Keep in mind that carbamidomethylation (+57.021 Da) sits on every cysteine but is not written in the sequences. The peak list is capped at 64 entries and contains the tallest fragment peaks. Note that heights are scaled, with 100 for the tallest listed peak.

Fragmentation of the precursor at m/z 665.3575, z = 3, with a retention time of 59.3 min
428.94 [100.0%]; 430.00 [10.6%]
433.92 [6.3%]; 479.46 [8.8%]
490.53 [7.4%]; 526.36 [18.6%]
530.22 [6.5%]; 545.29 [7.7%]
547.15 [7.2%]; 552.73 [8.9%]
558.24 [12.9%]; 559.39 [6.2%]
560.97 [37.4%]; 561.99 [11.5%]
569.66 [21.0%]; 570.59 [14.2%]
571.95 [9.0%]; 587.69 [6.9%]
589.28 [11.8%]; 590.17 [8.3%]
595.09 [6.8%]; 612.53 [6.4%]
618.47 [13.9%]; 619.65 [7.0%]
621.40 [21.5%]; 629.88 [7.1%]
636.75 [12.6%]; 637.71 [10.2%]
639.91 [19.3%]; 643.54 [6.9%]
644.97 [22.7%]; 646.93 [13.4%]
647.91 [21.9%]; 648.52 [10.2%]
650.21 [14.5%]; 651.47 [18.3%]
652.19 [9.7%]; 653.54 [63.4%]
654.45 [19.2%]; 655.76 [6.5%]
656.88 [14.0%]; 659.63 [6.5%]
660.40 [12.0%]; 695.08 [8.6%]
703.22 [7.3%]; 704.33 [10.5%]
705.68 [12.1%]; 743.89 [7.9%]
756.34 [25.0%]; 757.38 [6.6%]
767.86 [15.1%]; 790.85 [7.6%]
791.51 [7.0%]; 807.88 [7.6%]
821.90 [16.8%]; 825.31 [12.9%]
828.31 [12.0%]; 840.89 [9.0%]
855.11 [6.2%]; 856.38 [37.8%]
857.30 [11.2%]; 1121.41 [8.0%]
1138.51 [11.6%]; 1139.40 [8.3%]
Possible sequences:
* SSLLLHIDGTTPVAEDIGR (confidence 99%)
Modifications: none
Formula: C86H144N24O30
Monoisotopic mass: 1993.0480 Da
Mass error: +1.3 ppm
Explained intensity: 34%
Observed mass: 1993.051 Da
Residues the ladder does not order: S1-H6, I7-D8, G9-T10, I17-R19
Fragment assignments: y8^2 = 428.94, y9^2 = 479.46, y11^2 = 558.24, b11-H2O^2 = 560.97, y5 = 589.28, b12^2 = 618.47, b6 = 651.47, y6 = 660.40, b15^2 = 767.86, b16^2 = 825.31, y8 = 856.38, y8+i = 857.30, b11 = 1138.51, b11+i = 1139.40

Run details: The protein sample was treated with trypsin for digestion. Fragmentation technique: CID. The fragment scans are low resolution (about ±0.5 m/z).